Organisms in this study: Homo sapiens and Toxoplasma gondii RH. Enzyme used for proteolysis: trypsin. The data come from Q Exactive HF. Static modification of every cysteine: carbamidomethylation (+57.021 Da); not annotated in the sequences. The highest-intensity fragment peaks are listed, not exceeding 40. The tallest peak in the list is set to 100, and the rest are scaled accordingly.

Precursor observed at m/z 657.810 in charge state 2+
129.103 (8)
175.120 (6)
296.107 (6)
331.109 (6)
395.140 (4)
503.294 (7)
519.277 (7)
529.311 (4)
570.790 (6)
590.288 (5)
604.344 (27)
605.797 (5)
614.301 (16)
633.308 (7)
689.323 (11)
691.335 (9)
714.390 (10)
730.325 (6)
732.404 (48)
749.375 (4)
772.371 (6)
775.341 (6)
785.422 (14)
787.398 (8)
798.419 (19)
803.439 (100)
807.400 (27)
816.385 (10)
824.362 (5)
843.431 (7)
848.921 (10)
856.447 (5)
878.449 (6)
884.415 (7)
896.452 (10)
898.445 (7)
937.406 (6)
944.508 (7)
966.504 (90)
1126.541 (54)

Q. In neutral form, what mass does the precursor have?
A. The expression (m/z − 1.00728) × 2 evaluates to 1313.605 Da.

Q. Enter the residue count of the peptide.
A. Number of residues: 11.

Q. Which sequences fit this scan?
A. STCYAQTSQIR [99%]

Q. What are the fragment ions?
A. 175.12 y1 | 331.11 b3-H2O | 395.14 internal CYA | 503.29 y4 | 604.34 y5 | 614.30 y10^2 | 714.39 y6-H2O | 732.40 y6 | 785.42 y7-H2O | 803.44 y7 | 966.50 y8 | 1126.54 y9

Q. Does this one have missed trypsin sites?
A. Missed sites: 0.